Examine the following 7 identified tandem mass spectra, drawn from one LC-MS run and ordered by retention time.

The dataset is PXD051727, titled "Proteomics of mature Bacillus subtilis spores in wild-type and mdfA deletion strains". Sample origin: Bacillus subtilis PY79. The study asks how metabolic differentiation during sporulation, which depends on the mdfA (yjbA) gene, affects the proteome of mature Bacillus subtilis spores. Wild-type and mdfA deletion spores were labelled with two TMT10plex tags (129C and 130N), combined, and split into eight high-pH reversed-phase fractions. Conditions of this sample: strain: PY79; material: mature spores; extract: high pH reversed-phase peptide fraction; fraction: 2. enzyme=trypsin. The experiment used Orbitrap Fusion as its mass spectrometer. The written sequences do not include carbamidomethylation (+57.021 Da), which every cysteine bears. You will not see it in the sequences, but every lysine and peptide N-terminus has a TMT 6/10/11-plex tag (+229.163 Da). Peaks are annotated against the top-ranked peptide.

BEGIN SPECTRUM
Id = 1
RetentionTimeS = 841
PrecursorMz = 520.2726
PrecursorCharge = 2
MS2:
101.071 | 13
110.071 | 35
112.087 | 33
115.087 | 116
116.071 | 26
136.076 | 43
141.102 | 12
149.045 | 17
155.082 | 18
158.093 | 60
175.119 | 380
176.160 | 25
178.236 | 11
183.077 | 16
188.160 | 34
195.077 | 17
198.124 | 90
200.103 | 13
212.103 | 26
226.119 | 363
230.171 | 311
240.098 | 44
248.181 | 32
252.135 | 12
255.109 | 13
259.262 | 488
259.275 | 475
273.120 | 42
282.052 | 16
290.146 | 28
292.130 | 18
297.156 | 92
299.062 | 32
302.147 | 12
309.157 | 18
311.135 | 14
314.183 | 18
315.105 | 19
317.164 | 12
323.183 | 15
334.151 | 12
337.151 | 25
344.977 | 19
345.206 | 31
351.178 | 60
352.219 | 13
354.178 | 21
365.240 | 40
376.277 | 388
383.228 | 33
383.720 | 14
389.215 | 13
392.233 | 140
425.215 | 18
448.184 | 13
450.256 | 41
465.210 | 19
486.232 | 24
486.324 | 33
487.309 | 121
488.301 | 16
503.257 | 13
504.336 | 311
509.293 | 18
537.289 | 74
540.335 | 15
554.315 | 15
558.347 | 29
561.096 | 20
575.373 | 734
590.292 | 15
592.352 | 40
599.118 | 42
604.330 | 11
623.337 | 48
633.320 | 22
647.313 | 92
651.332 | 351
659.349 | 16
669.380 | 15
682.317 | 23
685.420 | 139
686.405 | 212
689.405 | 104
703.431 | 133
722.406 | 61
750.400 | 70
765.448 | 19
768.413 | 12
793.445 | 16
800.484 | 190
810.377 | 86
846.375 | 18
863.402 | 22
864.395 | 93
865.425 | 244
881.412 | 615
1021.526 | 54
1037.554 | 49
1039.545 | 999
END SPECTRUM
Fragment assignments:
* 175.12 = y1 +R
* 290.15 = y2 +D
* 389.22 = y3 +V
* 503.26 = y4 +N
* 252.14 = y4++
* 590.29 = y5 +S
* 647.31 = y6 +G
* 450.26 = b2 +YG
* 537.29 = b3 +S
* 651.33 = b4 +N
* 750.40 = b5 +V
* 865.43 = b6 +D
* 158.09 = y1-NH3
* 273.12 = y2-NH3
* 486.23 = y4-NH3
* 633.32 = b4-H2O
* 365.24 = a1
* 509.29 = a3
* 623.34 = a4
* 722.41 = a5
* 1039.55 = parent
* 112.09 = imm. R-NH3
* 136.08 = imm. Y
* 230.17 = whole tag
Best candidate: YGSNVDR
ID confidence: 99%
Other contenders: none found
PTMs: only the fixed ones
Calculated mass: 1038.5297 Da
Precursor mass error: +0.9 ppm
Bond coverage: 6 of 6
Protein's organism: Bacillus subtilis

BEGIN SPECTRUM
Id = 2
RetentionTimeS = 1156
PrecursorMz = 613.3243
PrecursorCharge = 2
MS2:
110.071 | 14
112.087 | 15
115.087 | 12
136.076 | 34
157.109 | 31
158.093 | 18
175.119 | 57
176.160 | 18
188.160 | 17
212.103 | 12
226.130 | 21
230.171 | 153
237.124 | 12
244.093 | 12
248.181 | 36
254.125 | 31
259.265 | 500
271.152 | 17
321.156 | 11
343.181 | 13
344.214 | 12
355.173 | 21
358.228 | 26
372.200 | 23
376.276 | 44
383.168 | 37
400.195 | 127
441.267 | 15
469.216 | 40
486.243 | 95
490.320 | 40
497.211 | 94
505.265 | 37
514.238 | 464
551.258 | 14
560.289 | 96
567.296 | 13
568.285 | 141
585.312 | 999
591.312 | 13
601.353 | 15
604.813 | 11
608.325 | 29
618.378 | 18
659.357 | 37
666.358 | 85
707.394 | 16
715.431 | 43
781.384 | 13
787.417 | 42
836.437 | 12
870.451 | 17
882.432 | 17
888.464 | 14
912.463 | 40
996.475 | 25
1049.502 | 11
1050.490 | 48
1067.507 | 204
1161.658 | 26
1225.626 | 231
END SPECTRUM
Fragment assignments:
* 175.12 = y1 +R
* 666.36 = y5
* 781.38 = y6 +D
* 882.43 = y7 +T
* 344.21 = b1 +N
* 560.29 = b3 +TD
* 659.36 = b4 +V
* 787.42 = b5 +Q
* 888.46 = b6 +T
* 157.11 = y1-H2O
* 158.09 = y1-NH3
* 321.16 = y2-NH3
* 870.45 = b6-H2O
* 604.81 = parent-NH3++
* 112.09 = imm. R-NH3
* 136.08 = imm. Y
* 230.17 = whole tag
Best candidate: NTDVQTYR
ID confidence: 90%
Other contenders: none found
PTMs: only the fixed ones
Calculated mass: 1224.6302 Da
Precursor mass error: +3.2 ppm
Bond coverage: 7 of 7
Protein's organism: Bacillus subtilis

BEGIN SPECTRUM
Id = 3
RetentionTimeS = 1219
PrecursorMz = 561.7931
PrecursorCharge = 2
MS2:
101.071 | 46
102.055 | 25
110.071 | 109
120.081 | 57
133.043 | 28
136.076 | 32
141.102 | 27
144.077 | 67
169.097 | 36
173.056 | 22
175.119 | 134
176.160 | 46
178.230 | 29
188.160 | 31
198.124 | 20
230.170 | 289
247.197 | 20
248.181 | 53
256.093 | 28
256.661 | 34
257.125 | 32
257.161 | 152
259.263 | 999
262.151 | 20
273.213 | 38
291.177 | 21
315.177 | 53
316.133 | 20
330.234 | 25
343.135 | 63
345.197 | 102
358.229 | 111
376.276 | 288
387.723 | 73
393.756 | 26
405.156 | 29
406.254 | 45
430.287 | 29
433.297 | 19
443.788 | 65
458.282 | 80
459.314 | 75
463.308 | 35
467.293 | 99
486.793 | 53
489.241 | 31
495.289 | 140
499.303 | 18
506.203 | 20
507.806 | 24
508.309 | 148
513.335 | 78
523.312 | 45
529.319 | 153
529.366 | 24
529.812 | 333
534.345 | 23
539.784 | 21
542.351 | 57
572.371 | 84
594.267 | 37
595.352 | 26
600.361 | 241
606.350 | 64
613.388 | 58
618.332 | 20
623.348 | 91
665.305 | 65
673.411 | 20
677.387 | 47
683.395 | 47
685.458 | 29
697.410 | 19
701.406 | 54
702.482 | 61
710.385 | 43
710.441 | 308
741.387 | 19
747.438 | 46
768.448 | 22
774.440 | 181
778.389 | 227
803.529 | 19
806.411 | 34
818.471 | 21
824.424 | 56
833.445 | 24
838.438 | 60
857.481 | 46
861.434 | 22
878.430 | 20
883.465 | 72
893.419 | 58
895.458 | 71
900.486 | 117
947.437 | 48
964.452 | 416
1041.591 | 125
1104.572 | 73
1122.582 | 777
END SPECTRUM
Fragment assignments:
* 175.12 = y1 +R
* 262.15 = y2 +S
* 594.27 = y5 +ATC
* 665.31 = y6 +A
* 778.39 = y7 +L
* 345.20 = b1 +D
* 458.28 = b2 +L
* 529.32 = b3 +A
* 600.36 = b4 +A
* 701.41 = b5 +T
* 861.43 = b6 +C
* 405.16 = y3-NH3
* 506.20 = y4-NH3
* 683.40 = b5-H2O
* 430.29 = a2
* 673.41 = a5
* 833.45 = a6
* 1122.58 = parent
* 133.04 = imm. C(cam)
* 230.17 = whole tag
Best candidate: DLAATCSR
ID confidence: 90%
Other contenders: none found
PTMs: only the fixed ones
Calculated mass: 1121.5702 Da
Precursor mass error: +1.3 ppm
Bond coverage: 7 of 7
Protein's organism: Bacillus subtilis
Another precursor seems to contribute: QHQSNAQGSEEAFSHK, charge 4, m/z 561.54; its peaks: y1 376.28, b2 495.29, y2 513.34, b3 623.35, b4 710.39, y4 747.44, y5 818.47, b5 824.42, b6 895.46

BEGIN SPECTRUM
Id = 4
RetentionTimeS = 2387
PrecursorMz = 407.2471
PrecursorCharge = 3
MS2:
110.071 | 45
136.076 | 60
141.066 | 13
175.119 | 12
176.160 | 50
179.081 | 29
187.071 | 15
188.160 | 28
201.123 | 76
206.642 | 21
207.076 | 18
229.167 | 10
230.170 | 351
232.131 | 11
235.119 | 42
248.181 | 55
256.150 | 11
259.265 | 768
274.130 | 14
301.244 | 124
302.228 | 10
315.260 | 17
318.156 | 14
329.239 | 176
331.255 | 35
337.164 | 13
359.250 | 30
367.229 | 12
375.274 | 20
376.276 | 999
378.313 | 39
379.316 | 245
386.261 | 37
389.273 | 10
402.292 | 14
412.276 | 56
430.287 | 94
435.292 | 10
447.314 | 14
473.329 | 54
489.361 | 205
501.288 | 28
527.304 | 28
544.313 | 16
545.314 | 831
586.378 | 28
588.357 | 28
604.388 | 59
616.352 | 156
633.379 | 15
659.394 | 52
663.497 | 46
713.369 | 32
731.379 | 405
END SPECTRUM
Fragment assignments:
* 376.28 = y1 +K
* 489.36 = y2 +I
* 604.39 = y3 +D
* 329.24 = b1 +V
* 430.29 = b2 +T
* 545.31 = b3 +D
* 616.35 = b4 +A
* 731.38 = b5 +D
* 359.25 = y1-NH3
* 586.38 = y3-H2O
* 412.28 = b2-H2O
* 527.30 = b3-H2O
* 713.37 = b5-H2O
* 301.24 = a1
* 402.29 = a2
* 588.36 = a4
* 187.07 = internal DA
* 230.17 = whole tag
Best candidate: VTDADIK
ID confidence: 99%
Other contenders: none found
PTMs: only the fixed ones
Calculated mass: 1218.7225 Da
Precursor mass error: -2.5 ppm
Bond coverage: 6 of 6
Protein's organism: Bacillus subtilis

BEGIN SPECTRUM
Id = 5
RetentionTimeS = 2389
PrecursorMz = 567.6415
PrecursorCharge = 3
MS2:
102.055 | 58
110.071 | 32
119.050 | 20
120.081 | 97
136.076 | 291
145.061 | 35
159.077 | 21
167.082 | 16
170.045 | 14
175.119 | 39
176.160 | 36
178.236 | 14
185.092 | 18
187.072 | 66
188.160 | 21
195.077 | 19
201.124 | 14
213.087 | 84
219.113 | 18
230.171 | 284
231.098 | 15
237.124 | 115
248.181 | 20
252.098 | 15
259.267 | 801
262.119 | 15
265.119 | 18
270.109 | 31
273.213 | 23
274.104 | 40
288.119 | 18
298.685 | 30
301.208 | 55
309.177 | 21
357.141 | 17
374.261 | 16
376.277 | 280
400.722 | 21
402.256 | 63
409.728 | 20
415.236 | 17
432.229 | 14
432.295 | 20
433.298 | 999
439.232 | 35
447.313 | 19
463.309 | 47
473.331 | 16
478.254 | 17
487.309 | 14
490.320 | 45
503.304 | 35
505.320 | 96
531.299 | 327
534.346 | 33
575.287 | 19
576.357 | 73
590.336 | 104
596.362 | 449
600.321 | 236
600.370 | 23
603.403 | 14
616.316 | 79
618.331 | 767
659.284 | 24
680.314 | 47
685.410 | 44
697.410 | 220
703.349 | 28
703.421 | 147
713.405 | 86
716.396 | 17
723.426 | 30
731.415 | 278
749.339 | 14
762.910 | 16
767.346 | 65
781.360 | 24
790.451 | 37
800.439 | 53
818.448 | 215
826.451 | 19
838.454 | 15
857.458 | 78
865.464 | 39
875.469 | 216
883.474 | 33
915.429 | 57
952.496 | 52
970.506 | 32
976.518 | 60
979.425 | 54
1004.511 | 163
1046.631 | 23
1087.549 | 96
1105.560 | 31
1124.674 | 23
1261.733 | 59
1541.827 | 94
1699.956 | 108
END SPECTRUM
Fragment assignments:
* 376.28 = y1 +K
* 433.30 = y2 +G
* 596.36 = y3 +Y
* 298.69 = y3++
* 697.41 = y4 +T
* 826.45 = y5 +E
* 883.47 = y6 +G
* 970.51 = y7 +S
* 301.21 = b1 +A
* 402.26 = b2 +T
* 531.30 = b3 +E
* 618.33 = b4 +S
* 731.42 = b5 +I
* 818.45 = b6 +S
* 875.47 = b7 +G
* 1004.51 = b8 +E
* 1105.56 = b9 +T
* 865.46 = y6-H2O
* 952.50 = y7-H2O
* 600.32 = b4-H2O
* 713.41 = b5-H2O
* 800.44 = b6-H2O
* 857.46 = b7-H2O
* 1087.55 = b9-H2O
* 273.21 = a1
* 374.26 = a2
* 503.30 = a3
* 590.34 = a4
* 703.42 = a5
* 790.45 = a6
* 976.52 = a8
* 145.06 = internal SG
* 159.08 = internal GE-CO
* 187.07 = internal GE
* 201.12 = internal SI
* 213.09 = internal TE-H2O
* 231.10 = internal TE
* 237.12 = internal TY-CO
* 265.12 = internal TY
* 270.11 = internal GET-H2O
* 274.10 = internal SGE
* 288.12 = internal GET
* 102.06 = imm. E
* 136.08 = imm. Y
* 230.17 = whole tag
Best candidate: ATESISGETYGK
ID confidence: 99%
Other contenders: none found
PTMs: only the fixed ones
Calculated mass: 1699.9034 Da
Precursor mass error: -0.4 ppm
Bond coverage: 11 of 11
Protein's organism: Bacillus subtilis

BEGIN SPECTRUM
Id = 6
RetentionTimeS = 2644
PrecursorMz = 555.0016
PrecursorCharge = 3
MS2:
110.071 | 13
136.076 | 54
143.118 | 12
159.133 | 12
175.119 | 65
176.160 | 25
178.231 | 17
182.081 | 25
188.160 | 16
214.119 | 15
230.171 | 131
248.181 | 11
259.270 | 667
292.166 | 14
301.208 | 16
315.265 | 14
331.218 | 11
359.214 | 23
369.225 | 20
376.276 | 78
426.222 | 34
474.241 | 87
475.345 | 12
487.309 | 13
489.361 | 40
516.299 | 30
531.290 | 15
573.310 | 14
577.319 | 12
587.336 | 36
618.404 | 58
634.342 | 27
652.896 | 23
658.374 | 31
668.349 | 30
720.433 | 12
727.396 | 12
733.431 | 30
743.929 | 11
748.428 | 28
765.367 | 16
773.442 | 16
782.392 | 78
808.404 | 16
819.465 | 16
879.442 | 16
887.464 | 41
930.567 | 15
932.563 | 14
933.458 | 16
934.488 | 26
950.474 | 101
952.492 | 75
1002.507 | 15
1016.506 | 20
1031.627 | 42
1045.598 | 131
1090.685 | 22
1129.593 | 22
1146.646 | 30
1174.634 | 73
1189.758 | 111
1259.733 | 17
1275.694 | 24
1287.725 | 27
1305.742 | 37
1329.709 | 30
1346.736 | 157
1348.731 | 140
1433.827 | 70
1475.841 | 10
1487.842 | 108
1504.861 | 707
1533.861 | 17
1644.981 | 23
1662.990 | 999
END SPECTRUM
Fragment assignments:
* 376.28 = y1 +K
* 489.36 = y2 +L
* 618.40 = y3 +E
* 733.43 = y4 +D
* 1090.69 = y5 +K
* 1189.76 = y6 +V
* 652.90 = y7++ +D
* 359.21 = b1 +E
* 474.24 = b2 +D
* 573.31 = b3 +V
* 930.57 = b4 +K
* 1045.60 = b5 +D
* 1174.63 = b6 +E
* 1287.73 = b7 +L
* 331.22 = a1
* 1146.65 = a6
* 1259.73 = a7
* 1662.99 = parent
* 230.17 = whole tag
Best candidate: EDVKDELK
ID confidence: 90%
Other contenders: none found
PTMs: only the fixed ones
Calculated mass: 1661.9808 Da
Precursor mass error: +1.3 ppm
Bond coverage: 7 of 7
Protein's organism: Bacillus subtilis

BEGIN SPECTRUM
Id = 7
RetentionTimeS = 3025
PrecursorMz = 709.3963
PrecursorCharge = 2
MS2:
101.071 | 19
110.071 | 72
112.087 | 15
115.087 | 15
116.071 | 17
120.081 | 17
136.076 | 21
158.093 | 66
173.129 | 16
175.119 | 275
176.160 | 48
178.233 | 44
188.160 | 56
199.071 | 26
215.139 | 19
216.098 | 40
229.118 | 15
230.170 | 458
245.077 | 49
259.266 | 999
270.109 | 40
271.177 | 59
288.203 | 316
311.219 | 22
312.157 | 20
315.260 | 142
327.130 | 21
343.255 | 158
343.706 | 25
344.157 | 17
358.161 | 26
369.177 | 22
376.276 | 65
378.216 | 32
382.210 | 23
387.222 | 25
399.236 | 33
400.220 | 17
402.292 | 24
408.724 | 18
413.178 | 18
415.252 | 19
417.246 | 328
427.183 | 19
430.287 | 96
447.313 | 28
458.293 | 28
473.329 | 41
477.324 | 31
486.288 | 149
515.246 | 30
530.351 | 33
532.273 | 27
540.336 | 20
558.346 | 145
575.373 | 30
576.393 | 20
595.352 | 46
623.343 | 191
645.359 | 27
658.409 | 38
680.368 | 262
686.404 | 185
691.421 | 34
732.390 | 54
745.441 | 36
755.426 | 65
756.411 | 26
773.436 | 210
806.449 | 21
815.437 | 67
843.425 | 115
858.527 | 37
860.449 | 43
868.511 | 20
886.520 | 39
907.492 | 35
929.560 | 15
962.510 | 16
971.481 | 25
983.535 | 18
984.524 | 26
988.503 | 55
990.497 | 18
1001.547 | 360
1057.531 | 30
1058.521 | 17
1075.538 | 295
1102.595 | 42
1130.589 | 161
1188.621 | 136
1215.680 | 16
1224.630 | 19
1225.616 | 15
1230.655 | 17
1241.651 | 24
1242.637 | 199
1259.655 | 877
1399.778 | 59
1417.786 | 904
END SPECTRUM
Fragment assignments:
* 175.12 = y1 +R
* 288.20 = y2 +L
* 417.25 = y3 +E
* 532.27 = y4 +D
* 645.36 = y5 +I
* 732.39 = y6 +S
* 860.45 = y7 +Q
* 988.50 = y8 +Q
* 1075.54 = y9 +S
* 343.26 = b1 +L
* 430.29 = b2 +S
* 558.35 = b3 +Q
* 686.40 = b4 +Q
* 773.44 = b5 +S
* 886.52 = b6 +I
* 1001.55 = b7 +D
* 1130.59 = b8 +E
* 158.09 = y1-NH3
* 271.18 = y2-NH3
* 399.24 = y3-H2O
* 400.22 = y3-NH3
* 515.25 = y4-NH3
* 843.43 = y7-NH3
* 971.48 = y8-NH3
* 1057.53 = y9-H2O
* 1058.52 = y9-NH3
* 540.34 = b3-H2O
* 755.43 = b5-H2O
* 756.41 = b5-NH3
* 868.51 = b6-H2O
* 983.54 = b7-H2O
* 984.52 = b7-NH3
* 315.26 = a1
* 402.29 = a2
* 530.35 = a3
* 658.41 = a4
* 745.44 = a5
* 858.53 = a6
* 1102.60 = a8
* 1417.79 = parent
* 344.16 = internal SQQ
* 358.16 = internal IDE
* 101.07 = imm. Q
* 112.09 = imm. R-NH3
* 230.17 = whole tag
Best candidate: LSQQSIDELR
ID confidence: 99%
Other contenders: none found
PTMs: only the fixed ones
Calculated mass: 1416.7775 Da
Precursor mass error: +0.4 ppm
Bond coverage: 9 of 9
Protein's organism: Bacillus subtilis